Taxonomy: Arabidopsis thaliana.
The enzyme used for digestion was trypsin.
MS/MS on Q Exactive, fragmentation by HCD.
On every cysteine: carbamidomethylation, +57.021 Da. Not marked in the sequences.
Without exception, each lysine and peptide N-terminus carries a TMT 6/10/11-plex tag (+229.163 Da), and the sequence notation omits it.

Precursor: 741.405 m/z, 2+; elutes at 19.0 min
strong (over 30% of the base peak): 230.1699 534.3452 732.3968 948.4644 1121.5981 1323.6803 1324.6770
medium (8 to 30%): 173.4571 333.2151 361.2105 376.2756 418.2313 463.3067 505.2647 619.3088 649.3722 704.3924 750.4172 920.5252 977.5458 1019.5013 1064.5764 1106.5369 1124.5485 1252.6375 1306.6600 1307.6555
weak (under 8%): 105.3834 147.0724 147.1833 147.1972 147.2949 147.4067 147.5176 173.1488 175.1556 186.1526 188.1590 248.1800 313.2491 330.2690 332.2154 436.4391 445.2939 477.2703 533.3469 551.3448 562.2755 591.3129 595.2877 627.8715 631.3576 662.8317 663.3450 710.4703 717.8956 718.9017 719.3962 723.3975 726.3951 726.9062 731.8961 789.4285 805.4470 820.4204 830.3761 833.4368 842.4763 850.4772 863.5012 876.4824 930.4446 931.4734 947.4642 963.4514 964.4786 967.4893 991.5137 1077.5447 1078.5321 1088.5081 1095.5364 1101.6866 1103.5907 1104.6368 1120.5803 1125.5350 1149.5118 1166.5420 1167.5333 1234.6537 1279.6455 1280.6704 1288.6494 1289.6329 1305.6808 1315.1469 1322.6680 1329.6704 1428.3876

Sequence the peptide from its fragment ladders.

Taking the precursor at m/z 741.405 with its charge of 2+, we get a neutral mass of 1480.795 Da.

From a start of water plus a proton (19.018), the y ions read from the C-terminal end:
y1 376.2756: +357.2578 = K(+229.16)
y2 463.3067: +87.0311 = S
y3 534.3452: +71.0385 = A
y4 649.3722: +115.0270 = D
y5 750.4172: +101.0450 = T
y6 863.5012: +113.0840 = L/I
y7 920.5252: +57.0240 = G
y8 977.5458: +57.0206 = G
y9 1064.5764: +87.0306 = S
y10 1121.5981: +57.0217 = G
Interval from the last y ion to the full peptide (MH+): 360.20 = M with the terminal +229.16

b ladder from the N-terminus, baseline proton = 1.007:
b1 361.2105: +360.2032 = M with the terminal +229.16
b2 418.2313: +57.0208 = G
b3 505.2647: +87.0334 = S
b ion 619.3088: +114.0441 = perhaps N, or G + G
b ion 732.3968: +113.0880 = L/I
b ion 833.4368: +101.0400 = T
b ion 948.4644: +115.0276 = D
b ion 1019.5013: +71.0369 = A
b ion 1106.5369: +87.0356 = S
Remaining mass between the last b ion and MH+ - H2O: 357.26 = K(+229.16)

The peptide comes out as MGSGGLTDASK, calculated mass 1480.796 Da. Telling L from I takes more than these masses.

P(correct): 0.99
Peak identities: {"whole tag": 230.1699, "a1": 333.2151, "b1": 361.2105, "y1": 376.2756, "b2": 418.2313, "y2-H2O": 445.2939, "y2": 463.3067, "a3": 477.2703, "b3": 505.2647, "y3": 534.3452, "a5": 591.3129, "b5": 619.3088, "y4-H2O": 631.3576, "y4": 649.3722, "a6": 704.3924, "b6": 732.3968, "y5": 750.4172, "a7": 805.4470, "b7": 833.4368, "y6": 863.5012, "y7": 920.5252, "b8": 948.4644, "y8": 977.5458, "a9": 991.5137, "b9": 1019.5013, "y9": 1064.5764, "a10": 1078.5321, "y10-H2O": 1103.5907, "b10": 1106.5369, "y10": 1121.5981}